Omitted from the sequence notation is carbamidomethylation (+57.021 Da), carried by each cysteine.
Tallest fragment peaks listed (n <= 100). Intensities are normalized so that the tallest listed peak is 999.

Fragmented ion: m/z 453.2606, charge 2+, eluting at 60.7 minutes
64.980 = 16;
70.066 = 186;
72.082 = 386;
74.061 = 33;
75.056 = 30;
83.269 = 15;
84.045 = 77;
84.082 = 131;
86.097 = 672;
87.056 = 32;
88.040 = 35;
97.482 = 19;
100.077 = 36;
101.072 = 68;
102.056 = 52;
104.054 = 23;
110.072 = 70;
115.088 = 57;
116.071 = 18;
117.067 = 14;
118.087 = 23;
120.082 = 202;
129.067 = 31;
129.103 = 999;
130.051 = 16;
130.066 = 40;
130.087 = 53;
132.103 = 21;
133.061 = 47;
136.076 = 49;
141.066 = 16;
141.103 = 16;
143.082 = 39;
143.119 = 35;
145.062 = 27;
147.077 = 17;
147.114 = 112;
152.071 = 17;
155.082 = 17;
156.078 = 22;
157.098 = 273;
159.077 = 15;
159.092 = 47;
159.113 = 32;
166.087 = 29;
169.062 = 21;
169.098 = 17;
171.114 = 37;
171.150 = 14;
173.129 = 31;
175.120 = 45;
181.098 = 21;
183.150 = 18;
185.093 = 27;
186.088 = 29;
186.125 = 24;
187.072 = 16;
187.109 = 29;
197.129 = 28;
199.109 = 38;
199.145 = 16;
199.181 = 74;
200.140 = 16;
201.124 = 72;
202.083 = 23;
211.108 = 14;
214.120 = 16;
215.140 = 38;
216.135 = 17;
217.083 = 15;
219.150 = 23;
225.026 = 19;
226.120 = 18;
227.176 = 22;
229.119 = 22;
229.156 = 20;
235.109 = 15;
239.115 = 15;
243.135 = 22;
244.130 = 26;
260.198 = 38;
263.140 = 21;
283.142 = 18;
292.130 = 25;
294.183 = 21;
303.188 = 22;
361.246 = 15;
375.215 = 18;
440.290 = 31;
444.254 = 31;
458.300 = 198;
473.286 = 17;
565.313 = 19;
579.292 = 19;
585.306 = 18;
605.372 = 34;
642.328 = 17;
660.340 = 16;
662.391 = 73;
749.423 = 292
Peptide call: GVSGFPTLK, probability 0.50; GVSGFPTIK, probability 0.50
Mass alone cannot separate the I and L versions.
Precursor neutral mass: 904.507 Da
Labelled peaks (first sequence): imm(P) = 70.066; imm(V) = 72.082; imm(T) = 74.061; imm(K-NH3) = 84.082; imm(L/I) = 86.097; int(SG-CO) = 117.067; imm(F) = 120.082; a2 = 129.103; y1-NH3 = 130.087; int(SG) = 145.062; y1 = 147.114; b2 = 157.098; int(VS-CO) = 159.113; int(VS-H2O) = 169.098; int(PT-CO) = 171.114; int(PT-H2O) = 181.098; int(VS) = 187.109; int(TL-H2O) = 197.129; int(PT) = 199.109; int(TL) = 215.140; a3 = 216.135; b3-H2O = 226.120; b3 = 244.130; y2 = 260.198; b4-H2O = 283.142; int(SGF) = 292.130; y5-H2O^2 = 294.183; y5^2 = 303.188; y3 = 361.246; y7^2 = 375.215; y4-H2O = 440.290; parent-H2O^2 = 444.254; y4 = 458.300; y5 = 605.372; y6 = 662.391; y7 = 749.423

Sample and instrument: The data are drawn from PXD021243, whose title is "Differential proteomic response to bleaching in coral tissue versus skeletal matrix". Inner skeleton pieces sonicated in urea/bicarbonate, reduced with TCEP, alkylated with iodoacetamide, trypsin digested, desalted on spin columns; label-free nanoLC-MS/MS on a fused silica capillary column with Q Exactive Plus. The sample: organism: Montipora capitata; material: skeletal matrix; treatment: non-bleached. Digestion of the proteins employed trypsin. How were the ions fragmented? By HCD.